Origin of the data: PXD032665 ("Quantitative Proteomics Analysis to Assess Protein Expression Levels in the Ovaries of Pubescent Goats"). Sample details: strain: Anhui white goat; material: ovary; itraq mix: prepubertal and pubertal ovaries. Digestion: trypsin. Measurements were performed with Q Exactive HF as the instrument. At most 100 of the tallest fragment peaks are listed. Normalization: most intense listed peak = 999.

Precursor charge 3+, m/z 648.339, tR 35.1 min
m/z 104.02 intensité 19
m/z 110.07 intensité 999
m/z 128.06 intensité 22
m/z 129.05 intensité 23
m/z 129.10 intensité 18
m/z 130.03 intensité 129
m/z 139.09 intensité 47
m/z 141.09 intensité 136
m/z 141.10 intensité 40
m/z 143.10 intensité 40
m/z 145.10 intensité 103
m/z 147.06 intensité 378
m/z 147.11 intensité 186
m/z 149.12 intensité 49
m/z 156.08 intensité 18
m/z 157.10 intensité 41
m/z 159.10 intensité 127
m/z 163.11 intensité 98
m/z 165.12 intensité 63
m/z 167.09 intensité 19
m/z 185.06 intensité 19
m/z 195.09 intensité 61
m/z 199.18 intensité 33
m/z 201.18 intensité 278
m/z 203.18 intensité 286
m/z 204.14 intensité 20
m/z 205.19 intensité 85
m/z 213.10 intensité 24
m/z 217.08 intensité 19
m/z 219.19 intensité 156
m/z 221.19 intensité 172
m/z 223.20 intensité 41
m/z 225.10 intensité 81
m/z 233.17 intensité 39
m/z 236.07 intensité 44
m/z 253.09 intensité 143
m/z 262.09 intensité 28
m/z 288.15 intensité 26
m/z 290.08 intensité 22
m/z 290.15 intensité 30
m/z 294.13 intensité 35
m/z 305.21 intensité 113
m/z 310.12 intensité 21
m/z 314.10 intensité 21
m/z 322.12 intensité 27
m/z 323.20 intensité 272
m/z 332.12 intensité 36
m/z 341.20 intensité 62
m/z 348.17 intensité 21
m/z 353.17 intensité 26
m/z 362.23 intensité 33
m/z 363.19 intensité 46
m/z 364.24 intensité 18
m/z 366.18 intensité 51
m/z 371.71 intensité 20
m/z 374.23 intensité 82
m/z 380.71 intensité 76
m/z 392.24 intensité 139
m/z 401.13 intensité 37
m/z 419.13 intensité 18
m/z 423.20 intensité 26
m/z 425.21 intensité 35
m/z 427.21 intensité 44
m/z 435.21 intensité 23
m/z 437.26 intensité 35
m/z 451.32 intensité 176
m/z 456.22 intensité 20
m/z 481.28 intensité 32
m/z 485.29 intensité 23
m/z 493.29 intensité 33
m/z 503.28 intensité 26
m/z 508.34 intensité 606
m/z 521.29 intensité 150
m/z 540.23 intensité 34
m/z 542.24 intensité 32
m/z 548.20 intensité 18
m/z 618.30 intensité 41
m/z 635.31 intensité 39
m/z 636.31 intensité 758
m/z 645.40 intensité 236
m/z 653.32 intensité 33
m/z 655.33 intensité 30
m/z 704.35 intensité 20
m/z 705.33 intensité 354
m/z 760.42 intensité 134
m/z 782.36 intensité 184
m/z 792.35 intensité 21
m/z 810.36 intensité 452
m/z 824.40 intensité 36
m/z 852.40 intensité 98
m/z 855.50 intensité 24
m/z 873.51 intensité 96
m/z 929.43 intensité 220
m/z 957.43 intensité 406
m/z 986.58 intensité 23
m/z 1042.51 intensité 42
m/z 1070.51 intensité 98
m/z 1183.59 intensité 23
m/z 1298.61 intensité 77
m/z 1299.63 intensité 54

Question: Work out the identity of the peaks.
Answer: 451.32 [y1+ +K(+304.21)]; 508.34 [y2+ +G]; 645.40 [y3+ +H]; 323.20 [y3++]; 760.42 [y4+ +D]; 380.71 [y4++]; 873.51 [y5+ +L]; 437.26 [y5++]; 986.58 [y6+ +I]; 392.24 [b1+ +(+304.21)-S]; 521.29 [b2+ +E]; 636.31 [b3+ +D]; 810.36 [b4+ +C(+71.04)]; 957.43 [b5+ +F]; 1070.51 [b6+ +I]; 1183.59 [b7+ +L]; 1298.61 [b8+ +D]; 371.71 [y4-H2O++]; 855.50 [y5-H2O+]; 485.29 [y6-NH3++]; 503.28 [b2-H2O+]; 618.30 [b3-H2O+]; 792.35 [b4-H2O+]; 364.24 [a1+]; 493.29 [a2+]; 782.36 [a4+]; 929.43 [a5+]; 1042.51 [a6+]; 167.09 [internal HG-CO]; 195.09 [internal HG]; 225.10 [internal DH-CO]; 253.09 [internal DH]; 290.08 [internal DC(+71.04)]; 310.12 [internal DHG]; 423.20 [internal LDHG]; 110.07 [Imm-H]; 305.21 [cleaved tag]

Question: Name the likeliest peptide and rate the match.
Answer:
#1 (+304.21)-SEDC(+71.04)FILDHGK(+304.21) [probable, 90%]

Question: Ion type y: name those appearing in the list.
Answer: y1, y2, y3, y4, y5 and y6.

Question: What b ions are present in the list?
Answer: b1, b2, b3, b4, b5, b6, b7 and b8.

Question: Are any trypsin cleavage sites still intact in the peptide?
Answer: None present.